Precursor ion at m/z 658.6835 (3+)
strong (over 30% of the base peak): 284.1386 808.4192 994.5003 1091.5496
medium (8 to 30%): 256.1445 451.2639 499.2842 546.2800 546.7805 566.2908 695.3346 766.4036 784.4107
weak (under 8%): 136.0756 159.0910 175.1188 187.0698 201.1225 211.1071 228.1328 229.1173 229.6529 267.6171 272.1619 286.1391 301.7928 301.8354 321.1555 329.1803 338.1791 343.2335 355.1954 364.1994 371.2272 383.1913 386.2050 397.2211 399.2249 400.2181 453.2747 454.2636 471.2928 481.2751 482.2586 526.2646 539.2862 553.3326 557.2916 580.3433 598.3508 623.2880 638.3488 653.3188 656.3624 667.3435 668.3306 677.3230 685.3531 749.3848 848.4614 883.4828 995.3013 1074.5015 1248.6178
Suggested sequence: VQTGLVEGVPWLEDLYR
Match probability: 0.99
Mods: none
Intensity explained: 85%
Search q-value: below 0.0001
Source protein: Mitochondrial escape protein 2 (SMACR_09367, A0A8S8ZSS9)
Organism: Sordaria macrospora
Observed mass: 1973.029 Da
Residues the ladder does not order: V1-Q2, E7-G8
Ion assignments: 136.0756 [immonium Y]; 159.0910 [immonium W]; 175.1188 [y1]; 187.0698 [internal EG]; 201.1225 [internal VE-CO]; 211.1071 [b2-NH3]; 228.1328 [b2]; 229.1173 [internal VE]; 256.1445 [internal PW-CO]; 284.1386 [internal PW]; 286.1391 [internal VEG]; 321.1555 [y2-NH3]; 329.1803 [b3]; 338.1791 [y2]; 371.2272 [internal TGLV]; 383.1913 [internal EGVP]; 386.2050 [b4]; 397.2211 [internal PWL]; 399.2249 [internal GLVE]; 400.2181 [internal QTGL]; 451.2639 [y3]; 471.2928 [a5]; 481.2751 [b5-H2O]; 482.2586 [b5-NH3]; 499.2842 [b5]; 526.2646 [internal PWLE]; 546.2800 [y8++]; 566.2908 [y4]; 580.3433 [b6-H2O]; 598.3508 [b6]; 677.3230 [y5-H2O]; 695.3346 [y5]; 766.4036 [b8-H2O]; 784.4107 [b8]; 808.4192 [y6]; 883.4828 [b9]; 994.5003 [y7]; 1091.5496 [y8]

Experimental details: Organism of origin: Sordaria macrospora. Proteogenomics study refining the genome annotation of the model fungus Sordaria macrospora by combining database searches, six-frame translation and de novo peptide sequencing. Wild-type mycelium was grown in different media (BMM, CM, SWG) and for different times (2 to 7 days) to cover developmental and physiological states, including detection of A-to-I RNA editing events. Recorded for this sample: strain: R19027 (wild type); genotype: wild type; genome: PRJNA391581; material: mycelium; time: 7 days; medium: BMM liquid medium; method: trypsin digestion, pH 8. Enzyme: trypsin.